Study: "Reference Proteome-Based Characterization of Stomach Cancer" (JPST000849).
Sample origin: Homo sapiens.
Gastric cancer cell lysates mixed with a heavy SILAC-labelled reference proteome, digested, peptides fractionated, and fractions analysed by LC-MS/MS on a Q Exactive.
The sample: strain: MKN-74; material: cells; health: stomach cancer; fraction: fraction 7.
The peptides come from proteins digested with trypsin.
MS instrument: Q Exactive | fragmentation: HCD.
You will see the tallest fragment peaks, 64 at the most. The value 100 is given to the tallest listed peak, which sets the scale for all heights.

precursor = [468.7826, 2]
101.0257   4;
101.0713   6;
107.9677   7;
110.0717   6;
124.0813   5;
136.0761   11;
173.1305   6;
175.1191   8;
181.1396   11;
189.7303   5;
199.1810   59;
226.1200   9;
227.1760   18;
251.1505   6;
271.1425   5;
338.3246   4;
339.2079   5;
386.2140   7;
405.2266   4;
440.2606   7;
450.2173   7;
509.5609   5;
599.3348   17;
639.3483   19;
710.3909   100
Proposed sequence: LIAAQTGTR[Label:13C(6)]
Assignment confidence: 99%
Lower-ranked matches: none
Modifications: a heavy SILAC label on R9
Elemental formula: C33[13C]6H71N13O13
Precursor mass error: +1.2 ppm
Intensity explained: 67%
Cleavages seen: 5 of 8
Protein match: Ubiquitin-like protein 5 (UBL5, Q9BZL1)
Species: Homo sapiens
Precursor neutral mass: 935.551 Da
Peak labels: 101.0713: imm(Q), 181.1396: y1, 199.1810: a2, 227.1760: b2, 271.1425: int. AAQ, 339.2079: y3, 440.2606: y4, 639.3483: y6, 710.3909: y7